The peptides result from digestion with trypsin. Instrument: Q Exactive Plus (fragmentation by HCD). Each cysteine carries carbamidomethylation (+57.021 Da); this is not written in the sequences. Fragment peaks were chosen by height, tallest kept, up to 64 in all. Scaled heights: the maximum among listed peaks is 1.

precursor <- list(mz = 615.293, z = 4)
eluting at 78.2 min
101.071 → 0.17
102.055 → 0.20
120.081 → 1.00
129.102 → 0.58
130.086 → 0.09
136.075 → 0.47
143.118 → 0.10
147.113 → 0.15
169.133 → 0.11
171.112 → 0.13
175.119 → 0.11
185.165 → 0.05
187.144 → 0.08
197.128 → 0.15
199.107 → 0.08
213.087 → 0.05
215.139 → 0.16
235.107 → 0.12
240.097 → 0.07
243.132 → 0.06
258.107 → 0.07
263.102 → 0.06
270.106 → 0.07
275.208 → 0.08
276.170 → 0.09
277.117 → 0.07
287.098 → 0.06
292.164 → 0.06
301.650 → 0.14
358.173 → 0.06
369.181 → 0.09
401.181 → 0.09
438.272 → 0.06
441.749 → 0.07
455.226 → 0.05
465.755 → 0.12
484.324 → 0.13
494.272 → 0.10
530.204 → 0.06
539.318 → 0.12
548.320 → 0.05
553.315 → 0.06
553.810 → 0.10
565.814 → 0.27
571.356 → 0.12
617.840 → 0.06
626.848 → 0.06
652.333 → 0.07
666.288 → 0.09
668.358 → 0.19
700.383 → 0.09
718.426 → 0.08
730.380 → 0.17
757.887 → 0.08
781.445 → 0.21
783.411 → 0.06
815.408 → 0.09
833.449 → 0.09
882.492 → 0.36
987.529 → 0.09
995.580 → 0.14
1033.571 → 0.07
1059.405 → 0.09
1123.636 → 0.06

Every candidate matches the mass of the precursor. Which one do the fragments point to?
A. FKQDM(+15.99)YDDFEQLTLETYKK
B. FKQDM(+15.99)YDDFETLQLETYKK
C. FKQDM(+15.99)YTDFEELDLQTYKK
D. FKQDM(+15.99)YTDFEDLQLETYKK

Candidate A, FKQDM(+15.99)YDDFEQLTLETYKK.

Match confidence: confident, 99%
Annotation: 101.071 = immonium Q, 102.055 = immonium E, 120.081 = immonium F, 129.102 = y1-H2O, 130.086 = y1-NH3, 136.075 = immonium Y, 147.113 = y1, 187.144 = internal LT-CO, 197.128 = internal LT-H2O, 215.139 = internal LT, 235.107 = internal DF-CO, 240.097 = internal EQ-H2O, 243.132 = internal LE, 258.107 = internal EQ, 263.102 = internal DF, 275.208 = y2, 276.170 = b2, 277.117 = internal FE, 292.164 = internal YK, 438.272 = y3, 441.749 = y7 2+, 530.204 = b8 2+, 539.318 = y4, 553.315 = y9-H2O 2+, 553.810 = y9-NH3 2+, 617.840 = y10-H2O 2+, 626.848 = y10 2+, 666.288 = b5, 668.358 = y5, 700.383 = y11 2+, 757.887 = y12 2+, 781.445 = y6, 815.408 = y13 2+, 882.492 = y7, 995.580 = y8, 1059.405 = b8, 1123.636 = y9